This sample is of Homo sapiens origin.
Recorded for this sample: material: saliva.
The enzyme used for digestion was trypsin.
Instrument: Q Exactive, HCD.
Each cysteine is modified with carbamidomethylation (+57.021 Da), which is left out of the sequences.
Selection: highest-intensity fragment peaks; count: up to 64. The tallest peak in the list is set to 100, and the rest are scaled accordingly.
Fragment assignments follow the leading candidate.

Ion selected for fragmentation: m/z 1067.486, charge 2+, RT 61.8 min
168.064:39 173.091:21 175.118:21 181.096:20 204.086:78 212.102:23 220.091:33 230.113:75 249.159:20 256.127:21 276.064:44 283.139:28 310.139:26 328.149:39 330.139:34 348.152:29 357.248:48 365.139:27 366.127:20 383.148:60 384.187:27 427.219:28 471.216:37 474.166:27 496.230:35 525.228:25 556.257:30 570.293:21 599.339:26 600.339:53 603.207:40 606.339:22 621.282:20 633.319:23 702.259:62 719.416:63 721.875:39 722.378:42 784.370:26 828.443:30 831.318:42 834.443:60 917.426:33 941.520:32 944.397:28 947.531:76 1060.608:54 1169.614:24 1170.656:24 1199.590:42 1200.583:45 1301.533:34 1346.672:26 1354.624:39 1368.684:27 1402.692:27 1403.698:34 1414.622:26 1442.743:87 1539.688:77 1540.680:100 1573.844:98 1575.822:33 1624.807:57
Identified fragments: y2 = 220.091, b2 = 276.064, y3-H2O = 330.139, y3 = 348.152, b4 = 474.166, b5 = 603.207, y6 = 621.282, b7 = 831.318, b8 = 944.397, b11 = 1301.533, b12 = 1414.622
Rank 1: CDPTEVELDNQIVTATQSN (probable, 90%)
Modified residues: only the fixed ones | Elemental formula: C86H140N24O37S | Monoisotopic mass: 2132.9532 Da | Matched intensity: 14% | From protein: Immunoglobulin J chain (JCHAIN, P01591) | Organism: Homo sapiens | Observed mass: 2132.957 Da | Order not fixed by the main ion series: C1-D2, P3-T4, V6-E7, D9-Q11, T14-T16, S18-N19